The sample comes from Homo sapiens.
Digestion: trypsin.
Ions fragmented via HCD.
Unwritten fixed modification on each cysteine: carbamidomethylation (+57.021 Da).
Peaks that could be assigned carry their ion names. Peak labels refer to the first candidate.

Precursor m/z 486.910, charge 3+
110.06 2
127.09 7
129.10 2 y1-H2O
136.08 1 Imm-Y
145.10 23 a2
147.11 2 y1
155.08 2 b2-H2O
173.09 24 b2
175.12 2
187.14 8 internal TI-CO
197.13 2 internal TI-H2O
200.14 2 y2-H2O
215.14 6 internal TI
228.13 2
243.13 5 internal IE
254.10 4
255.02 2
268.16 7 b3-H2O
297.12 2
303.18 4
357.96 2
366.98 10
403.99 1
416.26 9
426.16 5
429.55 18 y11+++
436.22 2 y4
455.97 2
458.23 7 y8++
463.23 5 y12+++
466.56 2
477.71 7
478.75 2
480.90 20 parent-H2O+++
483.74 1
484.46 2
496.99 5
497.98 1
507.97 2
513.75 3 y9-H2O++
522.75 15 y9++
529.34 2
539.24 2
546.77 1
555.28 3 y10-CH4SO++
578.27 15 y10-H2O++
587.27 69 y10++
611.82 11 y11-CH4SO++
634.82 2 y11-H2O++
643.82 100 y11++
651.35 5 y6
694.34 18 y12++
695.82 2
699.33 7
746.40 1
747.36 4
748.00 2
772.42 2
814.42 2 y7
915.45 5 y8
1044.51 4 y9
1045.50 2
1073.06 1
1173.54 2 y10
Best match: ATIEETYSKAM[Oxidation]AK
Confidence in the match: almost certain
Modifications: oxidation on M11 | Monoisotopic mass: 1457.7072 Da | Intensity explained: 79% | Backbone bonds with an ion: 9 of 12 | Neutral mass: 1457.708 Da | Residues the ladder does not order: S8-K9, A10-A12